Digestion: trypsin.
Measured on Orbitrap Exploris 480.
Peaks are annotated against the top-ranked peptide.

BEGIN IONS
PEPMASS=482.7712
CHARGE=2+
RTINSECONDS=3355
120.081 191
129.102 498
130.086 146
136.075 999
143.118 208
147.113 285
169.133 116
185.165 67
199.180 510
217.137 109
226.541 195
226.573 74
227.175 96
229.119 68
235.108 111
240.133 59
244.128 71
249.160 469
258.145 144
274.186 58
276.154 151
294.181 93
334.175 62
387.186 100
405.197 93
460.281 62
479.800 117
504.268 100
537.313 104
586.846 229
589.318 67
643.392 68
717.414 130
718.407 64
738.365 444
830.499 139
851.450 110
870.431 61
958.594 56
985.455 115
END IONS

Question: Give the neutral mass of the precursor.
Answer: 963.528 Da, calculated as (m/z − 1.00728) × 2.

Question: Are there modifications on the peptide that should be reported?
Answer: No, nothing to report.

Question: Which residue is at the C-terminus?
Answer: That is lysine (K).

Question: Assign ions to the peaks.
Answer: 147.113 y1 +K, 276.154 y2 +E, 405.197 y3 +E, 504.268 y4 +V, 738.365 y6 +SF, 851.450 y7 +L, 227.175 b2 +LL, 129.102 y1-H2O, 130.086 y1-NH3, 258.145 y2-H2O, 387.186 y3-H2O, 199.180 a2, 334.175 internal SFV, 120.081 imm(F)

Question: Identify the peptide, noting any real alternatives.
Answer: LLSFVEEK
Reliability: 99%
Probable co-eluting peptide: YIVDKLKELAEK (3+), giving 589.318 y5, 717.414 y6, 830.499 y7, 958.594 y8